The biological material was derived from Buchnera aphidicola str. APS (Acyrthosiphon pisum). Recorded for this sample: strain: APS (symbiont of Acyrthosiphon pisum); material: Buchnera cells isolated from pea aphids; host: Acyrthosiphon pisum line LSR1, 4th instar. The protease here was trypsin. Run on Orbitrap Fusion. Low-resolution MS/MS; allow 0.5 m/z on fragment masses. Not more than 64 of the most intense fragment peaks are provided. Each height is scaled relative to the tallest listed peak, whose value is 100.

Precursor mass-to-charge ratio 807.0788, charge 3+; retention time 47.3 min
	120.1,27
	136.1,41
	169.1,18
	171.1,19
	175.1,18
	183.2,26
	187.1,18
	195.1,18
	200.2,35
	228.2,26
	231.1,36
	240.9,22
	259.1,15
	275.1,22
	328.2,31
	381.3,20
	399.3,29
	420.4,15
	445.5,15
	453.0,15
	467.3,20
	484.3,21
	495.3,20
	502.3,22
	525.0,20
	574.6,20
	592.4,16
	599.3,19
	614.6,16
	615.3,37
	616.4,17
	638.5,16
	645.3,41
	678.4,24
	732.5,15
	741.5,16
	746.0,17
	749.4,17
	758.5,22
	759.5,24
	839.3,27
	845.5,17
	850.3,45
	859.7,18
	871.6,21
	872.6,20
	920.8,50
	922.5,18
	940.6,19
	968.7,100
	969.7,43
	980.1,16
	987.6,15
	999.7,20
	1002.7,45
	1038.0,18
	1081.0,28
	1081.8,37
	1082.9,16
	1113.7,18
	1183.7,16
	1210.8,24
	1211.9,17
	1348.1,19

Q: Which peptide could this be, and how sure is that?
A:
- EESAYYESLHELPLIANTIAR (99%)

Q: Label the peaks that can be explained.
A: imm(Y) = 136.1, y1 = 175.1, y2-H2O = 228.2, a2 = 231.1, b2 = 259.1, b3-H2O = 328.2, b4-H2O = 399.3, y6 = 645.3, y7-NH3 = 741.5, y7 = 758.5, y15++ = 839.3, y8 = 871.6, y16++ = 920.8, y9 = 968.7, y9 M+1 = 969.7, y18++ = 1038.0, y10 = 1081.8, y10 M+1 = 1082.9, y11 = 1210.8, y11 M+1 = 1211.9

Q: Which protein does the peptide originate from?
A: Ketol-acid reductoisomerase (NADP(+)) (ilvC, P57655), residues 382 to 402.